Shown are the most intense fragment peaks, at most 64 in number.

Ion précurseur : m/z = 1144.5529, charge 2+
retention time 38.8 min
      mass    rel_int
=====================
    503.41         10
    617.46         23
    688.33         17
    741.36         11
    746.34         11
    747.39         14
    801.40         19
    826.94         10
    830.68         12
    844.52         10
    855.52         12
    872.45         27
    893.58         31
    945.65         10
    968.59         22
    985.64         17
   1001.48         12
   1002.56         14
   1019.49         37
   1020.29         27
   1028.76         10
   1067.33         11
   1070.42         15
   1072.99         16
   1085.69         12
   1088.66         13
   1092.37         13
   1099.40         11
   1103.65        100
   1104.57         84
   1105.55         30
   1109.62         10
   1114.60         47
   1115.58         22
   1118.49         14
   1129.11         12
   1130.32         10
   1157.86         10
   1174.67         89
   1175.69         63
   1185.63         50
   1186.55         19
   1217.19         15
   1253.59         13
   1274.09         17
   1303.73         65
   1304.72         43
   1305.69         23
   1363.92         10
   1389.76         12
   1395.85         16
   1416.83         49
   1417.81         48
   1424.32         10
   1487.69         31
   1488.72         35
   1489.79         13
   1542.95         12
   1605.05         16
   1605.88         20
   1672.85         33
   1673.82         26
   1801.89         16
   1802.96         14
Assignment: LPFEEGQALEAPIFEFC[Carbamidomethyl]YK (very strong, 99%)
Theoretical neutral mass: 2287.0871 Da
Mass error: +1.8 ppm
Share of listed intensity explained: 68%
Bond coverage: 10 of 18
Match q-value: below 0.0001
From protein: Phosphoribosylaminoimidazole-succinocarboxamide synthase (purC, A0AAC9QVI7)
Residues: 105-123
Neutral mass: 2287.091 Da
What each peak is: 617.46 = y(4) | 746.34 = y(5) | 801.40 = b(7) | 844.52 = a(8) | 855.52 = b(8)-NH3 | 872.45 = b(8) | 893.58 = y(6) | 968.59 = b(9)-NH3 | 985.64 = b(9) | 1085.69 = y(8)-H2O | 1103.65 = y(8) | 1104.57 = y(8) M+1 | 1114.60 = b(10) | 1115.58 = b(10) M+1 | 1174.67 = y(9) | 1175.69 = y(9) M+1 | 1185.63 = b(11) | 1186.55 = b(11) M+1 | 1303.73 = y(10) | 1304.72 = y(10) M+1 | 1395.85 = b(13) | 1416.83 = y(11) | 1417.81 = y(11) M+1 | 1487.69 = y(12) | 1488.72 = y(12) M+1 | 1542.95 = b(14) | 1672.85 = y(14) | 1673.82 = y(14) M+1 | 1801.89 = y(15) | 1802.96 = y(15) M+1

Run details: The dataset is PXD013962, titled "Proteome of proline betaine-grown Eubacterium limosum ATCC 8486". organism=Eubacterium limosum. Recorded for this sample: strain: ATCC 8486; material: cells; medium: defined medium with 50 mM proline betaine; treatment: growth substrate proline betaine. The sample was digested using trypsin. The mass spectrometer used for acquisition was Orbitrap Fusion. Fragment masses are of low resolution, good to about 0.5 m/z.